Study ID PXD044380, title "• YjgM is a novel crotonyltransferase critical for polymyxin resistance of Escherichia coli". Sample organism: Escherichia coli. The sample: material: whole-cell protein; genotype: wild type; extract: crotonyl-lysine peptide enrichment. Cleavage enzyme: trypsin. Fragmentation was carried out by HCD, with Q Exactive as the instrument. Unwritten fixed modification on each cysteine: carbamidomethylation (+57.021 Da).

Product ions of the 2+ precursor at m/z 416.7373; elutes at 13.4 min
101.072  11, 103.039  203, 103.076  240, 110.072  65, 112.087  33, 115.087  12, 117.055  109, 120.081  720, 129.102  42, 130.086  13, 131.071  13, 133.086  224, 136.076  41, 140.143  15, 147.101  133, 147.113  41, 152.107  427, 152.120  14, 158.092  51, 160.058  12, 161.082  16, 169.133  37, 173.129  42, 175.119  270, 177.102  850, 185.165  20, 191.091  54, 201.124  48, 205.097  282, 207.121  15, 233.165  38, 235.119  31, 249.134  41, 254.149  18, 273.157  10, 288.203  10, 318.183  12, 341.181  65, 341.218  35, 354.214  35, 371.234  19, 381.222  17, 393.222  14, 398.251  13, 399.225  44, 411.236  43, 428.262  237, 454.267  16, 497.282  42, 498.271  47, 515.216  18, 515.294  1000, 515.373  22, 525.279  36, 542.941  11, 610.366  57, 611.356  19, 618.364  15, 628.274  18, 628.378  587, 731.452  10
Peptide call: GFLSGK[+68.0262]R
Confidence in the match: confident
Could also be: none found
PTMs: crotonylation on K6; Elemental formula: C38H61N11O10; Precursor error: -0.3 ppm; Matched intensity: 67%; Protein: Enoyl-[acyl-carrier-protein] reductase [NADH] FabI (fabI, P0AEK5); Position in protein: 2-8; Organism: Escherichia coli; Neutral mass: 831.460 Da
Fragment assignments: 112.087 -> imm R-NH3, 120.081 -> imm F, 158.092 -> y1-NH3, 173.129 -> internal-LS-CO, 175.119 -> y1, 177.102 -> a2, 201.124 -> internal-LS, 205.097 -> b2, 254.149 -> internal-GK[+68.0262], 318.183 -> b3, 341.181 -> internal-SGK[+68.0262], 354.214 -> y2-NH3, 411.236 -> y3-NH3, 428.262 -> y3, 454.267 -> internal-LSGK[+68.0262], 497.282 -> y4-H2O, 498.271 -> y4-NH3, 515.294 -> y4, 610.366 -> y5-H2O, 611.356 -> y5-NH3, 628.378 -> y5